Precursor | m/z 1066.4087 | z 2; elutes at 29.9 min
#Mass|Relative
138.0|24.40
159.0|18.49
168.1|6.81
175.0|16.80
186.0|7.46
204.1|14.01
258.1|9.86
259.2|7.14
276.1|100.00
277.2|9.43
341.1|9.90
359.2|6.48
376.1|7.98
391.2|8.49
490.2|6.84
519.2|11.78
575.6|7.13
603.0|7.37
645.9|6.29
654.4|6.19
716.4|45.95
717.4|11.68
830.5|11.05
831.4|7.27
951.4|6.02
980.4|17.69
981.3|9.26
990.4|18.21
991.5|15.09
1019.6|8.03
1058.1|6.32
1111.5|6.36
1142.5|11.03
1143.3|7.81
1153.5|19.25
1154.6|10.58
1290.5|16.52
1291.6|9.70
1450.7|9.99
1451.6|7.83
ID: GDWC[Carbamidomethyl]YC[Carbamidomethyl]HYC[Carbamidomethyl]NPEVDTR
Probability correct: 99%
Elemental formula: C89H122N26O30S3 | Precursor error: +2.2 ppm | Explained intensity: 76% | Bonds covered: 13 of 15 | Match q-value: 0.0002 | Protein: Epididymal protein 13 (A0A4X1T4H8) | Position in protein: 138-153 | Stretches of unproven order: G1-D2, P11-E12
Marked peaks:
y2 276.1
y6 716.4
y9 1153.5
imm(W) 159.0
y8 990.4
y14(2+) 980.4
y1 175.0
y10 1290.5
b4 519.2
y6 iso1 717.4
y7 830.5
b8 1142.5
y9 iso1 1154.6
y11 1450.7
b3-H2O 341.1
y2-H2O 258.1
y10 iso1 1291.6
y3 391.2
y11 iso1 1451.6
b8 iso1 1143.3
y7 iso1 831.4
y4 490.2
b3 359.2
prec-NH3(2+) 1058.1
y10(2+) 645.9
a5 654.4
a7 951.4

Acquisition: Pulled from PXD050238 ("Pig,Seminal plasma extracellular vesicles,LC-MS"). Derived from Sus scrofa domesticus. Sample conditions: strain: Yorkshire; material: seminal plasma extracellular vesicles; extract: ultracentrifugation-isolated vesicles, urea lysis, FASP trypsin digest. The protease used was trypsin. Peptides were fragmented with HCD and the spectra were recorded on Orbitrap Fusion. Fragments were measured at unit resolution, so match them within 0.5 m/z.